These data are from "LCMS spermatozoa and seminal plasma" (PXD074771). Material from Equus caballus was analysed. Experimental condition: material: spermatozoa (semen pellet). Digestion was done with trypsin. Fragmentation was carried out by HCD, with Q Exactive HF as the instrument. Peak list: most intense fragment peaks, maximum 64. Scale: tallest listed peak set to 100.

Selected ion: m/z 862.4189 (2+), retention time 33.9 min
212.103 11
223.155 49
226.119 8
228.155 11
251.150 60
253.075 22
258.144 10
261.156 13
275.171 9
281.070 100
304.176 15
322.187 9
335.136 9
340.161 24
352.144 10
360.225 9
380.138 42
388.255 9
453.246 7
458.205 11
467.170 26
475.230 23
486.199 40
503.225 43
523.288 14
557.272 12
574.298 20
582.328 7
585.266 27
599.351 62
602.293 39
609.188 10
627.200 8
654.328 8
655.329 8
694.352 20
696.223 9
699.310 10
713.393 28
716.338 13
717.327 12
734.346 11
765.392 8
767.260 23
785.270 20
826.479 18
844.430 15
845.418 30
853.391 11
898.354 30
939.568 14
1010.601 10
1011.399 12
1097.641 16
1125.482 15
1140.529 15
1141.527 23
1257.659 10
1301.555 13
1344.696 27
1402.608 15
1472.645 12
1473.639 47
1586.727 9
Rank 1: C[Pyro-carbamidomethyl]HVSC[Carbamidomethyl]SALLNPNLQK (likely, 75%); else other (unlikely, 25%)
Ions assigned: NP internal at 212.103, a2 at 253.075, y2-17 at 258.144, y2 at 275.171, b2 at 281.070, a3 at 352.144, b3 at 380.138, y3 at 388.255, PNLQ internal at 453.246, b4 at 467.170, y5-17 at 582.328, y5 at 599.351, b5-18 at 609.188, b5 at 627.200, b6-18 at 696.223, y6 at 713.393, b7-18 at 767.260, b7 at 785.270, y7 at 826.479, b8 at 898.354, y8 at 939.568, y9 at 1010.601, y10 at 1097.641, b10 at 1125.482, y11 at 1257.659, y12 at 1344.696